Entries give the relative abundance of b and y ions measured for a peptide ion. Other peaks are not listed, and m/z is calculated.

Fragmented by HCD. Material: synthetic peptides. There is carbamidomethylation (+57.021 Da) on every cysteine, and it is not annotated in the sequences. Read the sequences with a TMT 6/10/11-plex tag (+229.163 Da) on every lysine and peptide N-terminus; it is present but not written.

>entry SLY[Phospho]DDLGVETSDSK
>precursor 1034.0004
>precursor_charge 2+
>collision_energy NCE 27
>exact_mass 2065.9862
| Peak m/z | I(rel) | label |
| --- | --- | --- |
| 317.2022 | 140 | b1 |
| 376.2757 | 210 | y1 |
| 430.2863 | 120 | b2 |
| 463.3078 | 999 | y2 |
| 578.3347 | 80 | y3 |
| 665.3668 | 150 | y4 |
| 673.3160 | 60 | b3 |
| 766.4144 | 190 | y5 |
| 788.3429 | 390 | b4 |
| 895.4570 | 260 | y6 |
| 903.3699 | 480 | b5 |
| 994.5255 | 639 | y7 |
| 1051.5469 | 250 | y8 |
| 1164.6310 | 400 | y9 |
| 1172.5438 | 230 | b8 |
| 1279.6578 | 300 | y10 |
| 1301.5864 | 120 | b9 |
| 1394.6848 | 70 | y11 |
| 1604.6930 | 300 | b12 |

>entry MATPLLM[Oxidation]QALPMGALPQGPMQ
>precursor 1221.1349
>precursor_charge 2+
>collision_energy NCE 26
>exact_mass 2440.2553
| Peak m/z | I(rel) | label |
| --- | --- | --- |
| 147.0764 | 20 | y1 |
| 278.1169 | 10 | y2 |
| 375.1697 | 80 | y3 |
| 432.1911 | 200 | y4 |
| 432.2478 | 10 | b2 |
| 533.2955 | 50 | b3 |
| 560.2497 | 10 | y5 |
| 657.3025 | 999 | y6 |
| 743.4323 | 30 | b5 |
| 770.3865 | 100 | y7 |
| 856.5164 | 50 | b6 |
| 898.4451 | 20 | y9 |
| 1003.5518 | 30 | b7 |
| 1126.5383 | 270 | y11 |
| 1131.6104 | 30 | b8 |
| 1202.6475 | 80 | b9 |
| 1239.6224 | 20 | y12 |
| 1315.7316 | 420 | b10 |
| 1543.8248 | 30 | b12 |
| 1600.8462 | 10 | b13 |
| 1671.8833 | 40 | b14 |
| 1784.9674 | 150 | b15 |

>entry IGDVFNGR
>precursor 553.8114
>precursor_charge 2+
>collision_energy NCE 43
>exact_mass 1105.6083
| Peak m/z | I(rel) | label |
| --- | --- | --- |
| 175.1190 | 250 | y1 |
| 232.1404 | 90 | y2 |
| 343.2543 | 120 | b1 |
| 346.1833 | 60 | y3 |
| 400.2757 | 60 | b2 |
| 493.2518 | 70 | y4 |
| 515.3027 | 999 | b3 |
| 592.3202 | 579 | y5 |
| 614.3711 | 310 | b4 |
| 707.3471 | 30 | y6 |
| 761.4395 | 80 | b5 |
| 764.3686 | 150 | y7 |
| 875.4824 | 30 | b6 |

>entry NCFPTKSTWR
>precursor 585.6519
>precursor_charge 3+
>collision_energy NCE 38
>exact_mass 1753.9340
| Peak m/z | I(rel) | label |
| --- | --- | --- |
| 175.1190 | 999 | y1 |
| 344.2131 | 360 | b1 |
| 361.1983 | 150 | y2 |
| 453.7716 | 40 | y5++ |
| 462.2459 | 60 | y3 |
| 504.2438 | 799 | b2 |
| 549.2780 | 140 | y4 |
| 552.8218 | 350 | y7++ |
| 603.8389 | 340 | b6++ |
| 626.3560 | 220 | y8++ |
| 647.3549 | 340 | b7++ |
| 651.3122 | 490 | b3 |
| 697.8788 | 500 | b8++ |
| 706.3713 | 290 | y9++ |
| 790.9184 | 400 | b9++ |
| 849.4127 | 70 | b5 |
| 1007.5836 | 40 | y6 |
| 1104.6364 | 220 | y7 |

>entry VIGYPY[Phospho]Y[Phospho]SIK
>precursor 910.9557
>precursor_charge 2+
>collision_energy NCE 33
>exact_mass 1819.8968
| Peak m/z | I(rel) | label |
| --- | --- | --- |
| 329.2386 | 999 | b1 |
| 376.2757 | 779 | y1 |
| 442.3227 | 749 | b2 |
| 489.3598 | 120 | y2 |
| 499.3441 | 519 | b3 |
| 576.3918 | 110 | y3 |
| 580.2556 | 170 | y6++ |
| 661.7872 | 50 | y7++ |
| 662.4075 | 809 | b4 |
| 746.8400 | 30 | y9++ |
| 759.4603 | 10 | b5 |
| 819.4215 | 50 | y4 |
| 1159.5039 | 470 | y6 |
| 1245.5195 | 20 | b7 |
| 1322.5673 | 90 | y7 |
| 1332.5516 | 20 | b8 |
| 1379.5887 | 250 | y8 |
| 1445.6356 | 40 | b9 |
| 1492.6727 | 160 | y9 |

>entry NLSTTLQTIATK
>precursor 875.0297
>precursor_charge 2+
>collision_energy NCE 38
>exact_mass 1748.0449
| Peak m/z | I(rel) | label |
| --- | --- | --- |
| 344.2131 | 999 | b1 |
| 376.2757 | 619 | y1 |
| 457.2972 | 539 | b2 |
| 477.3234 | 609 | y2 |
| 544.3292 | 440 | b3 |
| 548.3605 | 739 | y3 |
| 645.3769 | 270 | b4 |
| 661.4446 | 280 | y4 |
| 746.4246 | 420 | b5 |
| 762.4922 | 340 | y5 |
| 859.5087 | 290 | b6 |
| 890.5508 | 240 | y6 |
| 987.5672 | 300 | b7 |
| 1003.6349 | 130 | y7 |
| 1088.6149 | 210 | b8 |
| 1104.6826 | 110 | y8 |
| 1201.6990 | 100 | b9 |
| 1205.7302 | 80 | y9 |
| 1272.7361 | 90 | b10 |
| 1292.7623 | 130 | y10 |
| 1373.7838 | 30 | b11 |
| 1405.8463 | 50 | y11 |

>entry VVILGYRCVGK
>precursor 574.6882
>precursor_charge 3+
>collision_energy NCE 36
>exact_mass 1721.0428
| Peak m/z | I(rel) | label |
| --- | --- | --- |
| 329.2386 | 539 | b1 |
| 346.7018 | 50 | y4++ |
| 376.2757 | 190 | y1 |
| 424.7523 | 20 | y5++ |
| 428.3070 | 470 | b2 |
| 433.2972 | 999 | y2 |
| 506.2840 | 30 | y6++ |
| 515.8342 | 320 | b7++ |
| 532.3656 | 420 | y3 |
| 534.7947 | 140 | y7++ |
| 541.3911 | 569 | b3 |
| 591.3367 | 190 | y8++ |
| 595.8495 | 90 | b8++ |
| 645.3837 | 40 | b9++ |
| 647.8788 | 300 | y9++ |
| 654.4752 | 380 | b4 |
| 673.8944 | 50 | b10++ |
| 692.3962 | 639 | y4 |
| 697.4130 | 949 | y10++ |
| 711.4966 | 519 | b5 |
| 874.5599 | 150 | b6 |
| 1068.5822 | 70 | y7 |
| 1181.6663 | 60 | y8 |
| 1294.7502 | 30 | y9 |
| 1393.8187 | 30 | y10 |

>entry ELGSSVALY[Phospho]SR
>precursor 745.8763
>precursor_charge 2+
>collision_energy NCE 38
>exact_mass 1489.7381
| Peak m/z | I(rel) | label |
| --- | --- | --- |
| 175.1190 | 549 | y1 |
| 262.1510 | 140 | y2 |
| 359.2128 | 999 | b1 |
| 472.2969 | 340 | b2 |
| 505.1806 | 170 | y3 |
| 529.3184 | 200 | b3 |
| 616.3503 | 160 | b4 |
| 618.2647 | 120 | y4 |
| 689.3018 | 320 | y5 |
| 703.3824 | 410 | b5 |
| 788.3702 | 120 | y6 |
| 802.4508 | 340 | b6 |
| 873.4879 | 579 | b7 |
| 875.4023 | 180 | y7 |
| 962.4343 | 130 | y8 |
| 986.5720 | 210 | b8 |
| 1019.4557 | 380 | y9 |
| 1132.5398 | 390 | y10 |
| 1229.6017 | 50 | b9 |

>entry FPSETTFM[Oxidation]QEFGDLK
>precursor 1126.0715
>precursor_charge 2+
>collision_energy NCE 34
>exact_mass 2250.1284
| Peak m/z | I(rel) | label |
| --- | --- | --- |
| 376.2757 | 529 | y1 |
| 377.2386 | 899 | b1 |
| 474.2914 | 30 | b2 |
| 489.3598 | 999 | y2 |
| 561.3234 | 70 | b3 |
| 604.3867 | 140 | y3 |
| 661.4082 | 250 | y4 |
| 690.3660 | 220 | b4 |
| 791.4137 | 140 | b5 |
| 808.4766 | 330 | y5 |
| 892.4614 | 180 | b6 |
| 937.5192 | 200 | y6 |
| 937.9558 | 20 | y14++ |
| 1039.5298 | 180 | b7 |
| 1065.5778 | 150 | y7 |
| 1186.5652 | 30 | b8 |
| 1212.6132 | 30 | y8 |
| 1359.6816 | 20 | y9 |
| 1443.6664 | 20 | b10 |
| 1460.7292 | 20 | y10 |
| 1561.7770 | 20 | y11 |
| 1590.7347 | 10 | b11 |
| 1762.7832 | 40 | b13 |
| 1874.9043 | 50 | y14 |
| 1875.8672 | 30 | b14 |

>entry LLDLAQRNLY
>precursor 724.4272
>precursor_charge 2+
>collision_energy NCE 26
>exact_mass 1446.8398
| Peak m/z | I(rel) | label |
| --- | --- | --- |
| 343.2543 | 240 | b1 |
| 456.3383 | 160 | b2 |
| 520.3267 | 180 | b7++ |
| 565.3093 | 40 | y4 |
| 571.3653 | 999 | b3 |
| 577.3481 | 200 | b8++ |
| 633.8902 | 549 | b9++ |
| 684.4493 | 160 | b4 |
| 693.3679 | 60 | y5 |
| 755.4865 | 150 | b5 |
| 764.4050 | 80 | y6 |
| 877.4890 | 969 | y7 |
| 883.5450 | 110 | b6 |
| 1105.6000 | 310 | y9 |

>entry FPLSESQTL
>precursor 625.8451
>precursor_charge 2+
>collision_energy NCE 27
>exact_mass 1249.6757
| Peak m/z | I(rel) | label |
| --- | --- | --- |
| 132.1019 | 60 | y1 |
| 233.1496 | 939 | y2 |
| 377.2386 | 270 | b1 |
| 587.3754 | 589 | b3 |
| 674.4075 | 360 | b4 |
| 803.4501 | 999 | b5 |
| 890.4821 | 460 | b6 |
| 1018.5406 | 759 | b7 |

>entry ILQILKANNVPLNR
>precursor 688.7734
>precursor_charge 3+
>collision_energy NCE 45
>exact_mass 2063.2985
| Peak m/z | I(rel) | label |
| --- | --- | --- |
| 175.1190 | 849 | y1 |
| 289.1619 | 110 | y2 |
| 343.2543 | 999 | b1 |
| 402.2459 | 40 | y3 |
| 456.3383 | 400 | b2 |
| 499.2987 | 450 | y4 |
| 584.3969 | 599 | b3 |
| 598.3671 | 90 | y5 |
| 619.9337 | 50 | b7++ |
| 627.8776 | 30 | y9++ |
| 676.9551 | 120 | b8++ |
| 684.4197 | 30 | y10++ |
| 697.4810 | 210 | b4 |
| 712.4100 | 60 | y6 |
| 733.9766 | 200 | b9++ |
| 740.9617 | 20 | y11++ |
| 783.5108 | 30 | b10++ |
| 804.9910 | 20 | y12++ |
| 810.5651 | 110 | b5 |
| 826.4530 | 60 | y7 |
| 861.5330 | 30 | y13++ |
| 897.4901 | 110 | y8 |
| 1254.7479 | 20 | y9 |
| 1367.8320 | 10 | y10 |